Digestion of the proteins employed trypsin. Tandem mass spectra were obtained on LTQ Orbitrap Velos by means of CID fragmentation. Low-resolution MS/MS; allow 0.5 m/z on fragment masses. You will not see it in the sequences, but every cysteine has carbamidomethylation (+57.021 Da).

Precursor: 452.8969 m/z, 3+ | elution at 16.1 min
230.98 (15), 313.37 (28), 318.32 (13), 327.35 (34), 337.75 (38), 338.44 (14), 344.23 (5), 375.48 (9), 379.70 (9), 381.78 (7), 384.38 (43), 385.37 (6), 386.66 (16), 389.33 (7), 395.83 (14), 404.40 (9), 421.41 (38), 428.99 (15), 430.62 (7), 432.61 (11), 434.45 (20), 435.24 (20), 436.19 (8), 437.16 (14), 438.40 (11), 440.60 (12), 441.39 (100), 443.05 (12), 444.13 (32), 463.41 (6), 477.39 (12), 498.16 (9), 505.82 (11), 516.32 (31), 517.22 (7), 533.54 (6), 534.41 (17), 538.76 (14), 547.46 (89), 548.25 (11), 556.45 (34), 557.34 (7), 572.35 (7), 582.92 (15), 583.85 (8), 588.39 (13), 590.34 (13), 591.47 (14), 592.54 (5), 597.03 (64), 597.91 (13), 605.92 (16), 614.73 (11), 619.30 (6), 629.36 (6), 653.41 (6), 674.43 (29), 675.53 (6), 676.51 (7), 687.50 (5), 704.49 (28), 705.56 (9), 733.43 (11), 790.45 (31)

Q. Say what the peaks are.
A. 590.34 is y5, 704.49 is y6, 421.41 is y7^2, 516.32 is b6, 653.41 is b7, 327.35 is b7^2, 384.38 is b8^2, 477.39 is b9^2, 505.82 is b10^2, 337.75 is b10^3, 556.45 is b11^2, 605.92 is b12^2, 572.35 is y5-H2O, 547.46 is b11-H2O^2, 597.03 is b12-H2O^2, 404.40 is y4 or b12^3, 517.22 is b6+i, 705.56 is y6+i

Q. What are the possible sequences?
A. R[Methyl]GGSGSHNWGTVK (confidence 99%)

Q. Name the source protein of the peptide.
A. SERPINE1 mRNA-binding protein 1 (SERBP1, Q8NC51), residues 216 to 228.

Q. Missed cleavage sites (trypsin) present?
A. No missed sites.

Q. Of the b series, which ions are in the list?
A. b6, b7, b8, b9, b10, b11 and b12.